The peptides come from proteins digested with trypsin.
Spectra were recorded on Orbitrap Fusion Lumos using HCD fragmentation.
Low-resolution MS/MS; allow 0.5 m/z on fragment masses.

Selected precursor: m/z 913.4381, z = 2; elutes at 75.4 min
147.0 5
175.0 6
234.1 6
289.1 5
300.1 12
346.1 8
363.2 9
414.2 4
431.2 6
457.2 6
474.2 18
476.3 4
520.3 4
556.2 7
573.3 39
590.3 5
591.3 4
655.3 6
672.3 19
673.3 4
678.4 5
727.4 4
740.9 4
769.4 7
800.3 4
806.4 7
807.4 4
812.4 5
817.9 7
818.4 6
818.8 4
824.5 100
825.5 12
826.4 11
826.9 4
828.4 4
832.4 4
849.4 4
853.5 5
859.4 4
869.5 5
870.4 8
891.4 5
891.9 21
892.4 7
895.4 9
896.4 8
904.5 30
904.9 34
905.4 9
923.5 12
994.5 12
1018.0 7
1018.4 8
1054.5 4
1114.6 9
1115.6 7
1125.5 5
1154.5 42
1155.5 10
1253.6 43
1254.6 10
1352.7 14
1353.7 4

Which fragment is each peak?
* 175.0 = b1
* 234.1 = y2
* 289.1 = b2
* 346.1 = b3
* 363.2 = y3
* 457.2 = b4-NH3
* 474.2 = b4
* 476.3 = y4
* 556.2 = b5-NH3
* 573.3 = b5
* 590.3 = y5
* 655.3 = b6-NH3
* 672.3 = b6
* 673.3 = b6 M+1
* 727.4 = y6
* 740.9 = y13 2+
* 769.4 = y14 2+
* 806.4 = y7-H2O
* 824.5 = y7
* 825.5 = y7 M+1
* 832.4 = b7
* 904.5 = precursor-H2O 2+
* 923.5 = y8
* 994.5 = y9
* 1154.5 = y10
* 1155.5 = y10 M+1
* 1253.6 = y11
* 1254.6 = y11 M+1
* 1352.7 = y12
* 1353.7 = y12 M+1

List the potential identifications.
[Carbamyl]-MNGQVVC[Carbamidomethyl]AVPHNLESK (strong)

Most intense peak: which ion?
That peak, m/z 824.5, is y7: the last 7 residues (PHNLESK), charge 1+.

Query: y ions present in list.
y2, y3, y4, y5, y6, y7, y8, y9, y10, y11, y12, y13 and y14.